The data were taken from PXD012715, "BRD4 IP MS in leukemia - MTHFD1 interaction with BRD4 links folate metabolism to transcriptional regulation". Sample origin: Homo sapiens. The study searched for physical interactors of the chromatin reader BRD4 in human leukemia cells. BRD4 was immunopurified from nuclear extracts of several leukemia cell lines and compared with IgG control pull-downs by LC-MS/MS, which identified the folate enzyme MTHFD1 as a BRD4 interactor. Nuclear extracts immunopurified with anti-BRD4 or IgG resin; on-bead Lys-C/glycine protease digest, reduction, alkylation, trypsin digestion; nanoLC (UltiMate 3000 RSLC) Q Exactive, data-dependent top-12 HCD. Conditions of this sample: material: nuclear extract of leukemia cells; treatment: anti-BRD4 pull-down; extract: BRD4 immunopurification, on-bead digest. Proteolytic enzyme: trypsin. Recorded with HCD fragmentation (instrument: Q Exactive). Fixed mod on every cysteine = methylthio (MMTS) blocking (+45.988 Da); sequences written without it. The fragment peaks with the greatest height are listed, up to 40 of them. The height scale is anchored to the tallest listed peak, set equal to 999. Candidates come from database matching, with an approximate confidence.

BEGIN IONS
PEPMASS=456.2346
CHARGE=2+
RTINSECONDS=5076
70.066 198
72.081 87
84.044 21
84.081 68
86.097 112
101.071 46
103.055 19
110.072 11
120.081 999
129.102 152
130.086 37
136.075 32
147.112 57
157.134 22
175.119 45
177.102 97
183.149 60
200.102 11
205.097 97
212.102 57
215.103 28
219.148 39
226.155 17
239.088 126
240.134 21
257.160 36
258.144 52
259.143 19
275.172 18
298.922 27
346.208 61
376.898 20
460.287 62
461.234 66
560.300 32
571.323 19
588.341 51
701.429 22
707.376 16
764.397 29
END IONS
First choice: FGFVDAQK - 0.99
Modified residues: none | Monoisotopic mass: 910.4549 Da | Intensity explained: 67% | Cleavages seen: 7 of 7 | Taxon: Homo sapiens
Peaks accounted for:
- imm. V, 72.081
- imm. Q-NH3, 84.044
- imm. K-NH3, 84.081
- imm. Q, 101.071
- imm. F, 120.081
- y1-H2O, 129.102
- y1-NH3, 130.086
- y1, 147.112
- a2, 177.102
- int. AQ, 200.102
- b2, 205.097
- int. VD, 215.103
- y2-H2O, 257.160
- y2-NH3, 258.144
- y2, 275.172
- y3, 346.208
- y4, 461.234
- y5, 560.300
- y6, 707.376
- y7, 764.397